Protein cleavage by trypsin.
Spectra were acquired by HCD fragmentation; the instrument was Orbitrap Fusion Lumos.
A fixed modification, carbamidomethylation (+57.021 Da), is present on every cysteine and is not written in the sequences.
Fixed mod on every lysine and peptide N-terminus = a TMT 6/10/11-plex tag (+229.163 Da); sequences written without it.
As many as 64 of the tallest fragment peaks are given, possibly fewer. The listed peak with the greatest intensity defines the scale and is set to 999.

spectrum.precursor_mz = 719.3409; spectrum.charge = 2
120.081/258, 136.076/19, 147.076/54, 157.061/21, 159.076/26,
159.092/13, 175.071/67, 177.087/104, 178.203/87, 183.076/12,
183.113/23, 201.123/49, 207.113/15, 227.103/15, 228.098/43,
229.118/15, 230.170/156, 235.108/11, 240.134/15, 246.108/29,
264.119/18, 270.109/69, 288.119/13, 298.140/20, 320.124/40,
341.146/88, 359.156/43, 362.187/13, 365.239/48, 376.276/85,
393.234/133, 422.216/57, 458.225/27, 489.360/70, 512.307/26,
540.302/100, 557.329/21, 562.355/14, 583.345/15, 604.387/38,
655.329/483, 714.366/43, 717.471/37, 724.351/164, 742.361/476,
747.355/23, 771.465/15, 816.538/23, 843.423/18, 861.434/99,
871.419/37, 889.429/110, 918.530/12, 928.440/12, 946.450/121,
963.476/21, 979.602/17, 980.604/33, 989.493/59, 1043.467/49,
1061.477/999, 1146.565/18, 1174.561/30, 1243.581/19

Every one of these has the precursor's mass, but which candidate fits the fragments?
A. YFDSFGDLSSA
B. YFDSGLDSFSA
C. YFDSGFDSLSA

Answer: A
The b and y ion matches total 10 for A, 5 for B and 7 for C.

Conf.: almost certain
Fragment ions: 1061.477 (b7) | 655.329 (b3) | 742.361 (b4) | 120.081 (imm. F) | 724.351 (b4-H2O) | 230.170 (whole tag) | 393.234 (b1) | 946.450 (b6) | 889.429 (b5) | 177.087 (y2) | 540.302 (b2) | 861.434 (a5) | 175.071 (internal SS) | 147.076 (internal SS-CO) | 1043.467 (b7-H2O) | 201.123 (internal LS) | 365.239 (a1) | 714.366 (a4) | 320.124 (internal FGD) | 871.419 (b5-H2O) | 1174.561 (b8) | 246.108 (y3-H2O) | 159.076 (y2-H2O) | 512.307 (a2) | 183.113 (internal LS-H2O) | 157.061 (internal SS-H2O) | 1243.581 (b9-H2O) | 136.076 (imm. Y) | 1146.565 (a8) | 264.119 (y3) | 207.113 (internal SF-CO) | 229.118 (internal DL) | 928.440 (b6-H2O) | 235.108 (internal SF)